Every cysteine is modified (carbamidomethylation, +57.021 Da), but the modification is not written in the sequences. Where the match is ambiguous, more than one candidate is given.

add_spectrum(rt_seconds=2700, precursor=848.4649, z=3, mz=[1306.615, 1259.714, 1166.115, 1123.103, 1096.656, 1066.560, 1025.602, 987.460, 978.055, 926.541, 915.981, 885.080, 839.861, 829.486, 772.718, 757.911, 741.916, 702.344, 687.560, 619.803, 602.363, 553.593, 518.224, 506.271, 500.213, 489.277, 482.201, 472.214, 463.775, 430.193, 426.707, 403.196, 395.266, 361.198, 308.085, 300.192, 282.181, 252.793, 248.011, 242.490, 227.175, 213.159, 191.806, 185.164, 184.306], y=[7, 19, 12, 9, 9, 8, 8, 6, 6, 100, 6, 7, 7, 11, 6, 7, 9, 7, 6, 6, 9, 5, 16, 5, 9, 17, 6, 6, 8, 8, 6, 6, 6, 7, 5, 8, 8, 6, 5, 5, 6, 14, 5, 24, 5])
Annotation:
a2	185.164
b2	213.159
int(LI)	227.175
b3-H2O	282.181
b3	300.192
b4-H2O	395.266
y10(2+)	463.775
y5	489.277
y6	602.363
y9	829.486
y10	926.541
y11	1025.602
y12	1096.656
y23(2+)	1166.115
y13	1259.714
Proposed sequence: IVSLNSEANDLKYAVPGGLIGVGTR
Match confidence: probable
Other candidates: none
Elemental formula: C112H187N31O36; Precursor mass error: -1.0 ppm; Intensity explained: 56%; Backbone bonds with an ion: 9 of 24; Protein: Eukaryotic translation initiation factor 2 subunit gamma (CTHT_0054370, G0SBQ1); Position in protein: 363-387; Taxon: Chaetomium thermophilum; Observed mass: 2542.373 Da; Residues the ladder does not order: I1-V2, L4-K12, G17-L19, G21-R25

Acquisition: organism=Thermochaetoides thermophila. Purified complex I reduced with TCEP, alkylated with IAA, digested on S-Trap, C18 desalted; nanoLC on 50 cm C18 column, 45 min gradient, Orbitrap Fusion Lumos data-dependent HCD. Recorded for this sample: material: purified mitochondrial complex I. The digestion used trypsin. The fragmentation method was HCD, and the measurements were made on Orbitrap Fusion Lumos.